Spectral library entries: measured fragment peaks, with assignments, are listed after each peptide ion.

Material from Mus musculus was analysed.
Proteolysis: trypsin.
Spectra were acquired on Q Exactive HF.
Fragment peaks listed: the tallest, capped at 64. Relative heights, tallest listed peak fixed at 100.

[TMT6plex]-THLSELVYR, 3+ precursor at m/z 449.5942
[102.056,4] [imm. E]
[110.072,52] [imm. H]
[111.056,15]
[112.087,6] [imm. R-17]
[115.087,5]
[116.071,6]
[136.076,30] [imm. Y]
[158.093,17] [y1-17]
[173.150,7]
[175.119,46] [y1]
[175.156,6]
[176.160,7]
[185.165,7] [int. LV-28]
[189.087,8] [int. SE-28]
[198.632,11]
[201.124,4] [int. LS]
[206.093,18]
[211.640,7]
[212.629,3]
[213.160,4] [int. LV]
[215.139,6] [int. EL-28]
[217.082,34] [int. SE]
[220.144,4]
[220.645,84]
[230.170,34] [tag ion]
[234.642,15] [b2^2]
[243.134,7] [int. EL]
[247.197,4]
[259.197,4]
[263.139,5] [int. VY]
[277.187,3]
[287.192,16]
[291.184,4] [b3^2]
[303.223,20] [a1]
[312.156,6] [int. LSE-18]
[313.207,18]
[321.156,34] [y2-17]
[325.695,16] [b4-18^2]
[330.166,22] [int. LSE]
[330.234,9]
[331.218,68] [b1]
[334.700,12] [b4^2]
[338.182,18] [y2]
[376.219,4]
[390.216,5] [b5-18^2]
[396.256,8]
[399.222,3] [b5^2]
[406.277,3]
[420.224,7] [y3-17]
[422.272,5]
[424.252,10]
[429.235,3] [int. SELV]
[437.251,20] [y3]
[440.283,41] [a2]
[467.273,5]
[468.277,100] [b2]
[550.336,30] [y4]
[581.362,5] [b3]
[661.368,7] [y5-18]
[679.378,18] [y5]
[748.401,5] [y6-18]
[766.411,39] [y6]
[797.436,3] [b5]
[879.493,4] [y7]
Assignment confidence: very high, 99%

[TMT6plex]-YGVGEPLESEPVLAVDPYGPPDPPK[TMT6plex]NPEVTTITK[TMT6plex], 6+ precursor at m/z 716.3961
[102.055,14] [imm. E]
[136.076,11] [imm. Y]
[155.082,12] [int. GP]
[169.134,20] [int. PV-28]
[183.149,13] [int. PL-28]
[185.092,6] [int. DP-28]
[185.129,5] [int. LA]
[187.071,6] [int. GE]
[187.144,7]
[197.129,20] [int. PV]
[199.072,5]
[211.144,12] [int. PL]
[213.087,7] [int. DP]
[227.103,10] [int. EP]
[230.170,29] [tag ion]
[233.129,13] [int. PY-28]
[261.124,5] [int. PY]
[310.140,24] [int. PPD]
[310.213,11] [int. PVL]
[318.145,6] [int. PYG]
[326.171,5] [int. EPV]
[333.711,5]
[340.187,15] [int. EPL]
[354.166,8]
[367.162,8] [int. GPPD]
[376.276,35] [y1]
[381.250,10] [int. PVLA]
[393.233,7] [b1]
[409.209,8]
[416.724,6]
[446.759,10]
[450.254,12] [b2]
[467.251,5]
[477.324,76] [y2]
[488.278,6]
[521.329,7] [a3]
[539.340,6]
[549.324,24] [b3]
[552.372,6] [int. PPK[TMT6plex]]
[556.263,5] [int. PLESE]
[590.409,21] [y3]
[595.030,5] [y12^3]
[595.348,7] [int. PVLAVD]
[606.346,25] [b4]
[627.278,7] [int. PYGPPD]
[654.368,4]
[666.415,21] [int. PPK[TMT6plex]N]
[691.456,13] [y4]
[698.074,4] [y15^3]
[707.394,21] [a5]
[734.385,5]
[735.389,100] [b5]
[782.425,5]
[791.466,5]
[792.504,15] [y5]
[843.516,6] [y11^2]
[853.463,7]
[891.576,6] [y6]
[892.042,25] [y12^2]
[893.526,5]
[945.525,10] [b7]
[1074.565,6] [b8]
[1117.670,5] [y8]
[1290.644,9] [b10]
Assignment confidence: very high, 99%

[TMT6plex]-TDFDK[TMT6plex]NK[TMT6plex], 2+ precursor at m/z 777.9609
[155.126,8]
[156.123,8]
[157.133,4]
[158.130,3]
[159.133,8]
[173.150,10]
[175.156,5]
[176.160,9]
[186.153,6]
[188.160,10]
[229.167,4]
[230.170,100] [tag ion]
[248.181,2]
[287.192,2]
[303.223,5] [a1]
[313.244,4]
[331.218,7] [b1]
[344.213,2]
[376.276,16] [y1]
[424.292,18]
[446.245,30] [b2]
[472.310,3] [y2-18]
[473.293,5] [y2-17]
[490.319,10] [y2]
[555.339,11] [y5^2]
[599.331,4]
[602.298,4]
[661.391,5]
[689.454,7]
[690.450,9]
[692.461,7]
[698.898,2]
[699.400,4]
[708.341,29] [b4]
[745.901,3]
[746.400,5]
[752.417,2]
[755.947,4]
[768.956,4] [prec-18^2]
[830.412,5]
[847.577,21] [y3]
[951.551,4]
[952.549,6]
[954.554,3]
[955.556,4]
[1022.509,4]
[1037.605,2] [a5]
[1065.603,4] [b5]
[1109.672,12] [y5]
[1179.640,6] [b6]
[1180.628,6]
[1197.653,5]
[1224.693,5] [y6]
[1239.663,2]
[1244.677,4]
[1246.675,2]
[1325.755,7]
[1378.772,3]
[1379.763,8]
[1382.778,8]
[1396.788,21]
[1397.786,39]
[1399.795,26]
[1400.794,28]
Assignment confidence: very high, 99%

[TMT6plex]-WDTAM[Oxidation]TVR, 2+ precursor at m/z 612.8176
[101.072,7]
[110.072,12]
[112.087,7] [imm. R-17]
[115.087,7]
[116.071,8]
[136.076,11]
[142.098,4]
[158.093,15] [y1-17]
[173.129,8]
[173.150,8]
[175.119,56] [y1]
[175.157,6]
[176.160,7]
[185.092,4]
[186.153,7]
[188.160,10]
[201.124,4]
[227.103,4]
[230.171,100] [tag ion]
[247.197,4]
[257.161,6] [y2-17]
[273.213,5]
[274.188,20] [y2]
[276.167,8]
[301.244,5]
[339.235,6]
[358.209,8] [y3-17]
[367.230,15]
[373.220,5]
[375.236,8] [y3]
[376.276,15]
[383.204,13]
[388.255,21] [a1]
[416.250,9] [b1]
[430.241,5]
[480.314,6]
[487.273,4]
[491.826,6]
[502.260,6]
[503.295,15]
[527.347,5]
[529.312,5] [y5-64]
[531.278,32] [b2]
[551.350,6]
[558.805,13]
[580.372,6]
[580.818,49] [prec-64^2]
[586.332,6]
[604.330,6] [a3]
[630.358,33] [y6-64]
[632.325,19] [b3]
[675.365,6] [a4]
[690.316,5]
[703.363,26] [b4]
[745.386,9] [y7-64]
[786.400,19] [b5-64]
[843.415,5]
[869.439,7]
[887.449,9] [b6-64]
[931.468,7]
[988.491,4]
[1002.505,9]
[1003.503,22]
[1005.513,16]
Assignment confidence: very high, 99%

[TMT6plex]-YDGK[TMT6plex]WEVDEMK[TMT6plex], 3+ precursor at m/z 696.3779
[100.098,2]
[110.072,5]
[120.081,4]
[136.076,6] [imm. Y]
[156.123,2]
[158.136,4]
[159.133,4]
[173.150,5]
[175.119,8]
[175.157,4]
[176.160,8]
[186.153,6]
[188.160,11]
[215.067,6]
[230.170,100] [tag ion]
[286.104,5]
[345.198,6]
[365.239,7] [a1]
[376.276,29] [y1]
[393.234,9] [b1]
[461.775,5] [b4^2]
[489.361,4]
[490.320,4]
[505.228,7]
[507.317,12] [y2]
[508.261,37] [b2]
[540.816,5]
[543.335,4]
[554.815,2] [b5^2]
[565.284,3] [b3]
[582.310,5]
[605.338,9]
[618.312,5]
[619.336,15] [b6^2]
[636.361,22] [y3]
[677.308,2]
[693.383,6]
[726.383,16] [b8^2]
[730.409,4] [int. GK[TMT6plex]WE]
[751.389,14] [y4]
[765.411,3]
[776.490,2]
[776.906,2]
[790.434,10] [y9^2]
[791.415,4]
[850.455,9] [y5]
[892.386,4]
[929.476,2]
[944.502,6]
[951.491,5]
[964.997,4]
[965.498,15]
[979.497,6] [y6]
[1079.535,2]
[1080.536,4]
[1083.546,2]
[1165.577,7] [y7]
[1237.672,3] [b6]
[1294.629,5]
[1296.638,5]
[1422.719,4]
[1425.727,3]
[1772.849,6]
[1778.868,3]
Assignment confidence: very high, 99%

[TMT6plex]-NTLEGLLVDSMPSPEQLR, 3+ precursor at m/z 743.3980
[101.072,21] [imm. Q]
[102.056,19] [imm. E]
[104.053,8] [imm. M]
[110.072,18]
[120.081,100]
[133.061,10]
[136.076,12]
[141.102,11]
[156.077,9]
[157.097,7]
[158.093,7] [y1-17]
[169.097,18]
[172.072,9]
[175.119,28] [y1]
[201.087,12]
[212.103,11]
[230.171,51] [tag ion]
[242.151,11]
[243.135,11]
[244.093,9]
[248.181,27]
[276.167,50]
[282.182,10]
[283.141,8]
[299.062,7]
[355.161,12] [int. PEQ]
[376.276,33]
[388.241,10]
[391.735,8]
[411.224,10]
[416.265,9] [y3]
[445.261,8] [b2]
[469.229,12]
[472.299,14]
[473.330,8]
[482.262,7]
[487.308,8]
[489.362,11]
[501.324,25]
[558.346,11] [b3]
[585.381,9]
[616.351,18]
[630.367,33]
[642.361,10] [y5]
[673.371,8]
[687.392,13] [b4]
[713.442,9]
[729.389,9] [y6]
[745.397,61]
[762.416,9]
[801.426,12]
[802.438,12]
[826.444,69] [y7]
[829.502,14] [a6]
[845.455,9]
[857.494,55] [b6]
[873.453,79]
[885.469,7]
[902.479,8]
[951.498,11]
[958.537,8]
[970.580,16] [b7]
[986.539,36]
[1099.620,11]
Assignment confidence: very high, 99%